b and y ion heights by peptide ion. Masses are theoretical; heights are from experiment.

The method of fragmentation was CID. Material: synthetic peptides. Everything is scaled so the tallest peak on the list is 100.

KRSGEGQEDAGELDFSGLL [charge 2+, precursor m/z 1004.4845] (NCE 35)
(285.2033, 1) b2
(302.2074, 1) y3
(372.2354, 1) b3
(389.2395, 1) y4
(429.2568, 1) b4
(494.2281, 1) b9^2+
(529.7467, 1) b10^2+
(536.3079, 6) y5
(558.2574, 6) b11^2+
(558.2994, 6) b5
(615.3209, 4) b6
(622.7787, 1) b12^2+
(651.3348, 2) y6
(679.3207, 3) b13^2+
(736.8342, 16) b14^2+
(743.3795, 5) b7
(764.4189, 3) y7
(810.3685, 18) b15^2+
(853.8845, 18) b16^2+
(872.4221, 13) b8
(882.3952, 19) b17^2+
(893.4615, 1) y8
(938.9372, 100) b18^2+
(950.4829, 2) y9
(987.4490, 40) b9
(1021.5201, 7) y10
(1058.4861, 10) b10
(1115.5076, 5) b11
(1136.5470, 1) y11
(1244.5502, 14) b12
(1265.5896, 1) y12
(1357.6343, 11) b13
(1393.6482, 1) y13
(1450.6697, 2) y14
(1472.6611, 25) b14
(1579.7123, 1) y15
(1619.7296, 2) b15
(1636.7336, 1) y16
(1706.7616, 1) b16
(1723.7657, 1) y17
(1763.7831, 1) b17
(1876.8672, 1) b18
(1879.8668, 1) y18

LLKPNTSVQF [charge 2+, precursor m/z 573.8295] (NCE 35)
(166.0863, 4) y1
(227.1754, 17) b2
(294.1448, 28) y2
(334.2105, 1) b6^2+
(355.2704, 13) b3
(377.7265, 2) b7^2+
(393.2133, 3) y3
(427.2607, 11) b8^2+
(452.3231, 1) b4
(460.7455, 3) y8^2+
(480.2453, 7) y4
(491.2900, 93) b9^2+
(517.2875, 3) y9^2+
(566.3661, 4) b5
(581.2930, 1) y5
(667.4138, 15) b6
(695.3359, 1) y6
(754.4457, 13) b7
(792.3887, 76) y7
(853.5142, 100) b8
(920.4836, 46) y8
(981.5728, 21) b9
(1033.5676, 1) y9

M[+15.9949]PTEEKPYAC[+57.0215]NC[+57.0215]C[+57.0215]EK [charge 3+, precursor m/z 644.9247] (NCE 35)
(218.5967, 2) y3^2+
(245.0954, 33) b2
(276.1554, 2) y2
(298.6120, 1) y4^2+
(346.1431, 3) b3
(355.6335, 2) y5^2+
(415.1917, 2) b7^2+
(435.6488, 11) y6^2+
(436.1860, 8) y3
(471.1673, 5) y7^2+
(475.1857, 4) b4
(496.7233, 4) b8^2+
(532.2419, 5) b9^2+
(552.6990, 5) y8^2+
(596.2167, 43) y4
(601.2254, 29) y9^2+
(604.2283, 11) b5
(612.2572, 16) b10^2+
(665.2729, 31) y10^2+
(669.2787, 2) b11^2+
(710.2596, 21) y5
(729.7941, 44) y11^2+
(732.3232, 5) b6
(749.2940, 5) b12^2+
(794.3154, 47) y12^2+
(829.3093, 3) b13^2+
(829.3760, 3) b7
(844.8393, 100) y13^2+
(870.2903, 28) y6
(893.3657, 47) y14^2+
(893.8306, 47) b14^2+
(941.3274, 15) y7
(992.4393, 1) b8
(1063.4764, 1) b9
(1104.3907, 3) y8
(1201.4435, 21) y9
(1223.5071, 1) b10
(1329.5385, 1) y10
(1337.5500, 1) b11
(1458.5811, 1) y11
(1587.6237, 1) y12
(1657.6113, 1) b13